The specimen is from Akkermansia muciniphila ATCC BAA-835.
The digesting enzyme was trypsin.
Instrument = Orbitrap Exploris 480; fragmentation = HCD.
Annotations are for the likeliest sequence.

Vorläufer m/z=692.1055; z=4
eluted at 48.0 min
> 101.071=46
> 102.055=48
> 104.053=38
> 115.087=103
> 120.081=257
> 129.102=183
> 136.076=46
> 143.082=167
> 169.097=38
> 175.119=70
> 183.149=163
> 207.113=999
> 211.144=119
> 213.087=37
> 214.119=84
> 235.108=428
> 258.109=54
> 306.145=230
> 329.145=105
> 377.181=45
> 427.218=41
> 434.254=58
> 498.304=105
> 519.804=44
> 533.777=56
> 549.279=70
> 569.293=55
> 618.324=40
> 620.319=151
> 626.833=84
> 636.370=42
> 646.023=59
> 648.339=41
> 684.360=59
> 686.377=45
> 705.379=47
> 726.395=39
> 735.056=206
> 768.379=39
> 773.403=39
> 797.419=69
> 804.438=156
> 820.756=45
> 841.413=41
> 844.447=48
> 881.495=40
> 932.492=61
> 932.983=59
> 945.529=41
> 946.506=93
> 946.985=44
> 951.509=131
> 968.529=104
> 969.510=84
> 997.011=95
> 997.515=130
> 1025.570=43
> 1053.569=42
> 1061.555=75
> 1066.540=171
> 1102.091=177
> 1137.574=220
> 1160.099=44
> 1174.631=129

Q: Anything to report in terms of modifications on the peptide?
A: No modification to report.

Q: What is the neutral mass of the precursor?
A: M = (m/z − 1.00728) × 4 = 2764.393 Da.

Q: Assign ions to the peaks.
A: {"Q immonium": 101.07, "M immonium": 104.05, "int AA-28": 115.09, "F immonium": 120.08, "int AA": 143.08, "y1": 175.12, "int PL-28": 183.15, "a2": 207.11, "int PL": 211.14, "int DP": 213.09, "int NV": 214.12, "b2": 235.11, "int AAD": 258.11, "b3": 306.15, "int AAAD": 329.15, "b4": 377.18, "int DPLT": 427.22, "y3": 434.25, "y9^2": 533.78, "y4": 549.28, "y10^2": 569.29, "y5": 620.32, "y20^3": 735.06, "y14^2": 768.38, "y21^3": 773.40, "y7": 804.44, "y23^3": 820.76, "y24^3": 844.45, "y17^2": 946.51, "y8": 951.51, "y18^2": 997.01, "y18^2 13C": 997.52, "y19^2": 1053.57, "y9": 1066.54, "y20^2": 1102.09, "y10": 1137.57}

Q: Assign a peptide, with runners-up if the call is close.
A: SFAAADPLTDKIGQNVADFLAADMKR
Estimated probability: 99%

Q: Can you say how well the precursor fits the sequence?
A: Theoretical m/z = 692.1036, thus error = +2.7 ppm.

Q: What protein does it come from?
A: Succinate CoA transferase (Amuc_0206, B2UMA1), residues 220 to 245.

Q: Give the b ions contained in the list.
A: b2, b3 and b4.